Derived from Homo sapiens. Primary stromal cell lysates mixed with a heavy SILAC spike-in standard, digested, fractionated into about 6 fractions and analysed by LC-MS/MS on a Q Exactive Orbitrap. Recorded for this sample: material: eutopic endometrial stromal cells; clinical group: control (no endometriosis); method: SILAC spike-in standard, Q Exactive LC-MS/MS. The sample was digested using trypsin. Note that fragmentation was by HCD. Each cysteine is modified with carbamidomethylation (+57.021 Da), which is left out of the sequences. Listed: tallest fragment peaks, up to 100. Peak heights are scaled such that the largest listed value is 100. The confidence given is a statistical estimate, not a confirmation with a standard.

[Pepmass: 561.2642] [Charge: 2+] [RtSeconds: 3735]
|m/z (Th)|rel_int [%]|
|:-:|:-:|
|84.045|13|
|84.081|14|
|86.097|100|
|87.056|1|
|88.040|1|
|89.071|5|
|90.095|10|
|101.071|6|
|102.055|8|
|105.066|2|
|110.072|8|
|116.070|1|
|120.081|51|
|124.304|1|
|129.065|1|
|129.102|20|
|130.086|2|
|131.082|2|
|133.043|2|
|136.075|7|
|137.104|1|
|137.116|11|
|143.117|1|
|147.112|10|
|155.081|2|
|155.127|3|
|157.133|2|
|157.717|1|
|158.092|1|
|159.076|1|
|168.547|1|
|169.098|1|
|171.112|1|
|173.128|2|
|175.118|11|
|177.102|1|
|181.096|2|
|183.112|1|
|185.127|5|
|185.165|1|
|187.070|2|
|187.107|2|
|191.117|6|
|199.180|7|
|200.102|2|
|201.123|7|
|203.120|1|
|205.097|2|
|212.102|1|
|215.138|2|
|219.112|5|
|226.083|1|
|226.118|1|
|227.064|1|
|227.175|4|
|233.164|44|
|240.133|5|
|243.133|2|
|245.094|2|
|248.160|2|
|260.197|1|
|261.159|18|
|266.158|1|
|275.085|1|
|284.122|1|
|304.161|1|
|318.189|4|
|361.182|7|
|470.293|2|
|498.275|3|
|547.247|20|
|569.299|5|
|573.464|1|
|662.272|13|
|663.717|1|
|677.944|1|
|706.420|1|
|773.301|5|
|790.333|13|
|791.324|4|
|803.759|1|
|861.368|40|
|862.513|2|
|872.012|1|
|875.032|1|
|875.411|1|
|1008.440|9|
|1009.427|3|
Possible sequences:
1. IFAQDGEGQ(deam)R: 0.99
Molecular formula: C47H72N14O18; Calculated monoisotopic mass: 1120.5149 Da; Error: -0.9 ppm; Taxon: Homo sapiens; Order not fixed by the main ion series: G6-E7
Interpreted peaks: y1 (175.12); y2 (304.16); y3 (361.18); y5 (547.25); y6 (662.27); y7 (790.33); y8 (861.37); y9 (1008.44); b2 (261.16); y1-NH3 (158.09); y7-NH3 (773.30); a2 (233.16); int GE-CO (159.08); int GE (187.07); int FA-CO (191.12); int AQ (200.10); int FA (219.11); imm E-H2O (84.05); imm L/I (86.10); imm D (88.04); imm Q (101.07); imm E (102.06); imm F (120.08)